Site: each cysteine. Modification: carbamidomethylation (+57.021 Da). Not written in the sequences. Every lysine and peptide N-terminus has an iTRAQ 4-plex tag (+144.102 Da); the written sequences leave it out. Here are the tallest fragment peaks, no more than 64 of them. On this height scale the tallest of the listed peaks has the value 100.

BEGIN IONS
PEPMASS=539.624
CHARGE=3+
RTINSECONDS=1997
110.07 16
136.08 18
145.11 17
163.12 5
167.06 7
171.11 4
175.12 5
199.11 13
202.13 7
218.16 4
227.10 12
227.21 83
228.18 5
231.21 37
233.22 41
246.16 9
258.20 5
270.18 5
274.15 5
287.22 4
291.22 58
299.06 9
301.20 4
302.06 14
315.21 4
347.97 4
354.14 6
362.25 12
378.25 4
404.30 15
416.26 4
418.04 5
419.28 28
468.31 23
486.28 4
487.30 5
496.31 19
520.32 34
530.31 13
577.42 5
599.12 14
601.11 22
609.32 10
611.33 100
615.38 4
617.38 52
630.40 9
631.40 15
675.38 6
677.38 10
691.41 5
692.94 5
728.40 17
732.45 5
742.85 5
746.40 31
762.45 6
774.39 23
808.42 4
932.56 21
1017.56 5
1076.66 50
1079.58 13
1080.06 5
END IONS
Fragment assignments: y1+ +K = 291.22 | y2+ +A = 362.25 | y3+ +G = 419.28 | y4+ +T = 520.32 | y5+ +P = 617.38 | b1+ +I = 258.20 | b3+ +TH = 496.31 | b4+ +D = 611.33 | b5+ +Y = 774.39 | y6-H2O+ = 728.40 | a3+ = 468.31 | a5+ = 746.40 | int. PT-CO = 171.11 | int. PT = 199.11 | int. PE = 227.10 | immonium H = 110.07 | immonium Y = 136.08 | tag ion = 145.11
Putative IDs: {"ITHDYPEPTGAK": "very high"}
PTMs: only the fixed ones | Molecular formula: C67[13C]6H113N17[15N]2O22 | Calculated mass: 1615.8450 Da | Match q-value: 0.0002 | Neutral mass: 1615.850 Da

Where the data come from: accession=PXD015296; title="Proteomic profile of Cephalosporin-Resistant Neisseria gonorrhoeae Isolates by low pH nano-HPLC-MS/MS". Species sampled: Neisseria gonorrhoeae. Sample details: material: cells; medium: GC agar; time: 20 h growth; extract: whole-cell lysate, tryptic peptides; itraq channels: reference strain ATCC 49226 (114) and three cephalosporin-resistant clinical isolates (115, 116, 117). Digestion was done with trypsin. MS used: Q Exactive.